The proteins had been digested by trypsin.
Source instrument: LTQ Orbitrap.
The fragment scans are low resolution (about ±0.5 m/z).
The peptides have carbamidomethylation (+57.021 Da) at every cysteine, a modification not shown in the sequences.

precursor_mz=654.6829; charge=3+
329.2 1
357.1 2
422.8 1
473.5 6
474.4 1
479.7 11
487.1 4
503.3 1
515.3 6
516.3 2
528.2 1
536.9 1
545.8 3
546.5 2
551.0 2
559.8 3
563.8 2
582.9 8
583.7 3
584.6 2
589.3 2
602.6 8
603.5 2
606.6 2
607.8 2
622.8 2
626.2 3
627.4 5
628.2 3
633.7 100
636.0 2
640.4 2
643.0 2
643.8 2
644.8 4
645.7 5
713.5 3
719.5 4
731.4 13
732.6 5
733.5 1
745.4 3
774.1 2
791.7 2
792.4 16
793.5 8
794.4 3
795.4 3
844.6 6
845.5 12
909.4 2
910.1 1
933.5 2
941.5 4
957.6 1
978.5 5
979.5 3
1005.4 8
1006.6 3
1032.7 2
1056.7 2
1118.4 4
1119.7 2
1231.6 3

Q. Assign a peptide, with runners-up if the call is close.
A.
1) SGETVRLM[Oxidation]DLLEEGLKR (firm, 99%)

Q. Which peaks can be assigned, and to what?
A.
| m/z | ion |
|---|---|
| 473.5 | y4 |
| 474.4 | y4 isotope |
| 479.7 | y8^2+ |
| 559.8 | b10^2+ |
| 602.6 | y5 |
| 603.5 | y5 isotope |
| 713.5 | y6-H2O |
| 731.4 | y6 |
| 732.6 | y6 isotope |
| 844.6 | y7 |
| 1005.4 | b9 |
| 1006.6 | b9 isotope |
| 1231.6 | b11 |

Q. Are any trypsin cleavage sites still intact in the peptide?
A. Count: 2. Location: after R6 and K16.

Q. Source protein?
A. Arginine--tRNA ligase, cytoplasmic (Rars1, Q9D0I9), residues 456 to 472.